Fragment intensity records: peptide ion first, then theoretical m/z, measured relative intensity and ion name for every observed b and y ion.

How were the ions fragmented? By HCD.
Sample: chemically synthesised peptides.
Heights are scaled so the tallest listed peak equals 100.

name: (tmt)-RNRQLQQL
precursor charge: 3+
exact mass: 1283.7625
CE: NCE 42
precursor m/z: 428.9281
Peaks
ion 132.10: 52 <y1>,
ion 193.64: 6 <b1(2+)>,
ion 250.66: 12 <b2(2+)>,
ion 260.16: 6 <y2>,
ion 328.71: 75 <b3(2+)>,
ion 386.27: 8 <b1>,
ion 392.74: 35 <b4(2+)>,
ion 449.28: 100 <b5(2+)>,
ion 500.31: 15 <b2>,
ion 513.31: 58 <b6(2+)>

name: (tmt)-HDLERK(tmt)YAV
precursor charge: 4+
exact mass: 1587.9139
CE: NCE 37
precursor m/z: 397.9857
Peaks
ion 118.09: 25 <y1>,
ion 184.12: 97 <b1(2+)>,
ion 189.12: 12 <y2>,
ion 241.63: 37 <b2(2+)>,
ion 294.17: 9 <b5(3+)>,
ion 298.17: 8 <b3(2+)>,
ion 362.70: 8 <b4(2+)>,
ion 367.23: 73 <b1>,
ion 408.24: 5 <y8(3+)>,
ion 413.25: 21 <b6(3+)>,
ion 433.28: 11 <y5(2+)>,
ion 440.75: 15 <b5(2+)>,
ion 467.61: 16 <b7(3+)>,
ion 482.26: 100 <b2>,
ion 491.29: 6 <b8(3+)>,
ion 497.80: 43 <y6(2+)>,
ion 554.34: 44 <y7(2+)>,
ion 595.34: 10 <b3>,
ion 611.85: 40 <y8(2+)>,
ion 709.44: 6 <y4>,
ion 724.38: 7 <b4>,
ion 880.48: 2 <b5>

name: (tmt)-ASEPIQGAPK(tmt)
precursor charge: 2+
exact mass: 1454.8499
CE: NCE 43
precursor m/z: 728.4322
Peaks
ion 301.21: 26 <b1>,
ion 376.28: 12 <y1>,
ion 388.24: 29 <b2>,
ion 473.33: 100 <y2>,
ion 517.28: 56 <b3>,
ion 544.37: 9 <y3>,
ion 601.39: 23 <y4>,
ion 614.33: 14 <b4>,
ion 727.42: 12 <b5>,
ion 729.45: 27 <y5>,
ion 842.53: 2 <y6>,
ion 855.48: 10 <b6>,
ion 912.50: 13 <b7>,
ion 939.58: 15 <y7>,
ion 983.54: 8 <b8>,
ion 1068.63: 1 <y8>

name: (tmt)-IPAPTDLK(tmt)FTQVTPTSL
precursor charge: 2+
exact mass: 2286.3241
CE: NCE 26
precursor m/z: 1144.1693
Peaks
ion 343.25: 87 <b1>,
ion 417.23: 22 <y4>,
ion 440.31: 1 <b2>,
ion 511.34: 11 <b3>,
ion 518.28: 10 <y5>,
ion 617.35: 1 <y6>,
ion 647.91: 3 <b8(2+)>,
ion 721.44: 3 <b9(2+)>,
ion 745.41: 2 <y7>,
ion 771.97: 3 <b10(2+)>,
ion 824.47: 19 <b6>,
ion 836.00: 11 <b11(2+)>,
ion 885.53: 39 <b12(2+)>,
ion 889.00: 2 <y14(2+)>,
ion 936.06: 100 <b13(2+)>,
ion 937.56: 2 <b7>,
ion 973.05: 43 <y16(2+)>,
ion 984.58: 1 <b14(2+)>,
ion 1035.11: 13 <b15(2+)>,
ion 1078.62: 14 <b16(2+)>,
ion 1294.81: 1 <b8>,
ion 1350.78: 2 <y10>,
ion 1441.88: 2 <b9>,
ion 1463.87: 7 <y11>,
ion 1770.06: 2 <b12>,
ion 1776.99: 2 <y14>,
ion 1871.10: 2 <b13>,
ion 1945.08: 7 <y16>

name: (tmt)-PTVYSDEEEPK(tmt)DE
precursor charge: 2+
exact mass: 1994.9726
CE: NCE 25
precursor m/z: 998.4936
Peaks
ion 428.27: 12 <b2>,
ion 527.34: 32 <b3>,
ion 690.40: 21 <b4>,
ion 717.40: 68 <y4>,
ion 777.43: 7 <b5>,
ion 846.44: 14 <y5>,
ion 867.45: 21 <b11(2+)>,
ion 892.46: 42 <b6>,
ion 924.97: 100 <b12(2+)>,
ion 975.48: 10 <y6>,
ion 1021.50: 15 <b7>,
ion 1104.53: 31 <y7>,
ion 1150.55: 11 <b8>,
ion 1219.55: 3 <y8>,
ion 1279.59: 22 <b9>,
ion 1306.58: 11 <y9>

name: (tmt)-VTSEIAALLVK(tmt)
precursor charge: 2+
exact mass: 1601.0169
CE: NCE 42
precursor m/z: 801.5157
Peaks
ion 329.24: 74 <b1>,
ion 376.28: 98 <y1>,
ion 430.29: 32 <b2>,
ion 475.34: 52 <y2>,
ion 517.32: 25 <b3>,
ion 588.43: 37 <y3>,
ion 646.36: 100 <b4>,
ion 701.51: 21 <y4>,
ion 759.45: 49 <b5>,
ion 772.55: 21 <y5>,
ion 830.48: 61 <b6>,
ion 843.59: 21 <y6>,
ion 901.52: 68 <b7>,
ion 956.67: 8 <y7>,
ion 1014.60: 34 <b8>,
ion 1085.71: 3 <y8>,
ion 1127.69: 13 <b9>,
ion 1172.75: 4 <y9>,
ion 1226.76: 4 <b10>,
ion 1273.79: 7 <y10>

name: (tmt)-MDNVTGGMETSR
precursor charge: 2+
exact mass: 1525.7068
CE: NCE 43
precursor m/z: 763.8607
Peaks
ion 175.12: 78 <y1>,
ion 262.15: 22 <y2>,
ion 361.21: 34 <b1>,
ion 363.20: 45 <y3>,
ion 476.24: 100 <b2>,
ion 492.24: 5 <y4>,
ion 590.28: 79 <b3>,
ion 623.28: 5 <y5>,
ion 680.30: 9 <y6>,
ion 689.35: 41 <b4>,
ion 737.32: 21 <y7>,
ion 790.40: 13 <b5>,
ion 838.37: 23 <y8>,
ion 847.42: 18 <b6>,
ion 904.44: 57 <b7>,
ion 937.44: 12 <y9>,
ion 1035.48: 15 <b8>,
ion 1051.48: 44 <y10>,
ion 1164.52: 8 <b9>,
ion 1166.51: 15 <y11>

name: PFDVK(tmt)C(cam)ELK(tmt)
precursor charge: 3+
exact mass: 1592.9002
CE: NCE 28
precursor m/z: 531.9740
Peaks
ion 245.13: 15 <b2>,
ion 360.16: 29 <b3>,
ion 376.28: 28 <y1>,
ion 389.72: 2 <y4(2+)>,
ion 408.74: 41 <b5(2+)>,
ion 459.22: 7 <b4>,
ion 488.76: 9 <b6(2+)>,
ion 489.36: 38 <y2>,
ion 553.28: 22 <b7(2+)>,
ion 568.35: 57 <y5(2+)>,
ion 609.82: 8 <b8(2+)>,
ion 617.88: 31 <y6(2+)>,
ion 618.40: 29 <y3>,
ion 675.40: 100 <y7(2+)>,
ion 748.93: 45 <y8(2+)>,
ion 778.43: 23 <y4>,
ion 816.48: 2 <b5>

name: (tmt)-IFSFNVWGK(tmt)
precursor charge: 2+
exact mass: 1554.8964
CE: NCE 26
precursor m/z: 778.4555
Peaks
ion 343.25: 97 <b1>,
ion 376.28: 22 <y1>,
ion 433.30: 57 <y2>,
ion 490.32: 42 <b2>,
ion 577.35: 28 <b3>,
ion 619.38: 82 <y3>,
ion 718.44: 23 <y4>,
ion 724.42: 24 <b4>,
ion 832.49: 35 <y5>,
ion 838.47: 32 <b5>,
ion 937.53: 61 <b6>,
ion 979.56: 29 <y6>,
ion 1066.59: 45 <y7>,
ion 1123.61: 28 <b7>,
ion 1180.64: 11 <b8>,
ion 1213.66: 100 <y8>